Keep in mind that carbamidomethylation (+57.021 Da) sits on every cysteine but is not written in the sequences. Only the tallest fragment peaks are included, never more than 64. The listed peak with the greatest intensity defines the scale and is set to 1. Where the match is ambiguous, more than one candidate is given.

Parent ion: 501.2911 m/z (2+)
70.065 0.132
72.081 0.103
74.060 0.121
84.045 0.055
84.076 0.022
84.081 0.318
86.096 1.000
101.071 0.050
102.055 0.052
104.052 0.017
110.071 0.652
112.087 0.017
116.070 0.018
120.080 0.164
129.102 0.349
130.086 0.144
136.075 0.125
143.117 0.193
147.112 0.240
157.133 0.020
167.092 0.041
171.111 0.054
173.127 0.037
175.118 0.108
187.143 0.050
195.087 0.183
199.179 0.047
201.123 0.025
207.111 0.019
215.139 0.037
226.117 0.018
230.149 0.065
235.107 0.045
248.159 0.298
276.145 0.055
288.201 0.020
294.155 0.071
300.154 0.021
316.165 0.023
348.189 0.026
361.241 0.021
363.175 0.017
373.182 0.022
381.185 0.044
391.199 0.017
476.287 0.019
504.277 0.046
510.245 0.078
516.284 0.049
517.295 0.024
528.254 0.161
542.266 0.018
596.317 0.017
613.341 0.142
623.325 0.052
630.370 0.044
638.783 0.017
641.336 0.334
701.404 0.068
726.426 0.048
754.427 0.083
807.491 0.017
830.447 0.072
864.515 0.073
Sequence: HGVSFLITK, confident
Modified residues: none; Chemical formula: C47H76N12O12; Precursor mass error: -2.9 ppm; Observed mass: 1000.568 Da
What each peak is: 147.112 [y1], 248.159 [y2], 361.241 [y3], 807.491 [y7], 864.515 [y8], 195.087 [b2], 294.155 [b3], 381.185 [b4], 528.254 [b5], 641.336 [b6], 754.427 [b7], 129.102 [y1-H2O], 130.086 [y1-NH3], 230.149 [y2-H2O], 276.145 [b3-H2O], 363.175 [b4-H2O], 510.245 [b5-H2O], 623.325 [b6-H2O], 167.092 [a2], 613.341 [a6], 726.426 [a7], 187.143 [internal-IT-CO], 207.111 [internal-SF-CO], 215.139 [internal-IT], 235.107 [internal-SF], 348.189 [internal-SFL], 72.081 [immonium V], 74.060 [immonium T], 84.081 [immonium K-NH3], 86.096 [immonium L/I], 110.071 [immonium H], 120.080 [immonium F]

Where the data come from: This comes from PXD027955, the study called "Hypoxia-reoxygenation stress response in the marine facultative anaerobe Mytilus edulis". Organism(s): Mytilus edulis. Protease for the digest: trypsin. Acquisition was done on Q Exactive.